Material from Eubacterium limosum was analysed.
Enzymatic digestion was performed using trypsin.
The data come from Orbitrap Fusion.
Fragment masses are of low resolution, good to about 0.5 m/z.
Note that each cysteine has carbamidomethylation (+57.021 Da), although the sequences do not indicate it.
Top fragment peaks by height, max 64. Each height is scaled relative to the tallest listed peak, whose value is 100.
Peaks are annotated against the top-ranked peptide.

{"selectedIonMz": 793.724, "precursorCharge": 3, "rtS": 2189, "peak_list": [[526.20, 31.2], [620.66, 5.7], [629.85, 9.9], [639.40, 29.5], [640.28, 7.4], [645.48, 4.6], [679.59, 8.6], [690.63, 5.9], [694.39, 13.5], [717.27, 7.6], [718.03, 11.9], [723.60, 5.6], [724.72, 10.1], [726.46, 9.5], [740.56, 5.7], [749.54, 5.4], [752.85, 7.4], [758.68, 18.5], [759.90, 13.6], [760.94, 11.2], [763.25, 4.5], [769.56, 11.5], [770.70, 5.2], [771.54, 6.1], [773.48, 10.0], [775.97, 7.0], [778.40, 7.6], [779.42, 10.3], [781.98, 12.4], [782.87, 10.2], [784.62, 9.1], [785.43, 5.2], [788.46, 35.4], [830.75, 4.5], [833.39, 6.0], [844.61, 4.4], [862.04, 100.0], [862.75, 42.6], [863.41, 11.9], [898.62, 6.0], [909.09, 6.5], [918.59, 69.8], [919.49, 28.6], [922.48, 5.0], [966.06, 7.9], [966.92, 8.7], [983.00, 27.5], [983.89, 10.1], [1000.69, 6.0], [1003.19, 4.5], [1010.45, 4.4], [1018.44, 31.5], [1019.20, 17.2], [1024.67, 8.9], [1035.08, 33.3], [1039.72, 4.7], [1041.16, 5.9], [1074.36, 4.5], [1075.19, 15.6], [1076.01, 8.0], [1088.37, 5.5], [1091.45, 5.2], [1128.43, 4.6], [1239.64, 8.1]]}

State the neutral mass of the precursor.
The expression (m/z − 1.00728) × 3 evaluates to 2378.150 Da.

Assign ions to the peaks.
{"629.85": "y10(2+)", "694.39": "y11(2+) +E", "788.46": "y13(2+) +GM", "862.04": "y14(2+) +F", "918.59": "y15(2+) +I", "983.00": "y16(2+) +E", "1018.44": "y17(2+) +A", "679.59": "y17(3+)", "1075.19": "y18(2+) +I", "1003.19": "b17(2+)", "779.42": "y13-18(2+)", "639.40": "b6-18", "526.20": "y13(3+) or b5-18", "640.28": "b6-18 iso1"}

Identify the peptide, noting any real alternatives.
ETIAEIFGMEMEQRPEIVEK, 99%

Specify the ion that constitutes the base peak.
m/z 862.04 is identified as y14(2+), representing the last 14 residues (FGMEMEQRPEIVEK), charge 2+.

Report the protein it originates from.
Putative competence-damage inducible protein (cinA, A0AAC9W4G7), residues 79 to 98.

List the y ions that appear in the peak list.
y10, y11, y13, y14, y15, y16, y17 and y18.

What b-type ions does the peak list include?
b17.